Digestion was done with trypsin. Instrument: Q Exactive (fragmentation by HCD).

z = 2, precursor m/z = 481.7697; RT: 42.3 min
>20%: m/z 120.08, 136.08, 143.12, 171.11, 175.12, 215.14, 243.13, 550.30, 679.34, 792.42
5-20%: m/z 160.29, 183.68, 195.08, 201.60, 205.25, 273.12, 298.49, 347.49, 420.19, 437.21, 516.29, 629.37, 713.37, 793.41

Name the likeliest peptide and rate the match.
AVLELFDR
Probability correct: 99%

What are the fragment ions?
imm. F: 120.08
a2: 143.12
b2: 171.11
y1: 175.12
LE-28 internal: 215.14
LE internal: 243.13
y2-17: 273.12
y3-17: 420.19
y3: 437.21
y4: 550.30
y5: 679.34
y6: 792.42

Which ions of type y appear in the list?
y1, y3, y4, y5 and y6.

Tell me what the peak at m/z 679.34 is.
The ion y5 gives the peak at m/z 679.34; it corresponds to the last 5 residues (ELFDR), charge 1+.

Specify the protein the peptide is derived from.
DDB1- and CUL4-associated factor 1 (DCAF1, Q9Y4B6), residues 472 to 479.

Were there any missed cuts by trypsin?
None.